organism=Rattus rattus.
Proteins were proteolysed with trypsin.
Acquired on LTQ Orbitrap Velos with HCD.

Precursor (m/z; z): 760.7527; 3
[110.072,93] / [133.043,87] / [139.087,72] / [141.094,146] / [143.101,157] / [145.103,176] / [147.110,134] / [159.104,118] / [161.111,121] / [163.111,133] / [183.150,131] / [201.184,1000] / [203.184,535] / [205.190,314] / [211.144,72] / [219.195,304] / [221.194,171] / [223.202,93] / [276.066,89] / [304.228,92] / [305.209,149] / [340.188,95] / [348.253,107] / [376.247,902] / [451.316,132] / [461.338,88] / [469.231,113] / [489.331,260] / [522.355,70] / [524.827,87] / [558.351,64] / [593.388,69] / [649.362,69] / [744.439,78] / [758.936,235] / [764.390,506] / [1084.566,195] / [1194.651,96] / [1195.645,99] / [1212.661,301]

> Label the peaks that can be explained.
451.316,y(1)
522.355,y(2)
593.388,y(3)
524.827,y(7)^2+
758.936,y(11)^2+
376.247,b(1)
489.331,b(2)
649.362,b(3)
764.390,b(4)
348.253,a(1)
461.338,a(2)
340.188,int PLE
469.231,int PLEE
133.043,imm. C(cam)
305.209,whole tag

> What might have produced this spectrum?
(itraq8)-ALC(cam)DPLEEVREAAAK(itraq8), firm

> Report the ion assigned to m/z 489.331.
Ion b(2) is the peak at m/z 489.331: the first 2 residues (AL), charge 1+.

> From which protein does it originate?
Stalled ribosome sensor GCN1 (Gcn1, F1LRI5, Rattus norvegicus), residues 2013 to 2027; number of other genes with the same peptide: 1.

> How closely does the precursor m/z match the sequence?
We calculate m/z 760.7541, so the error is -1.8 ppm.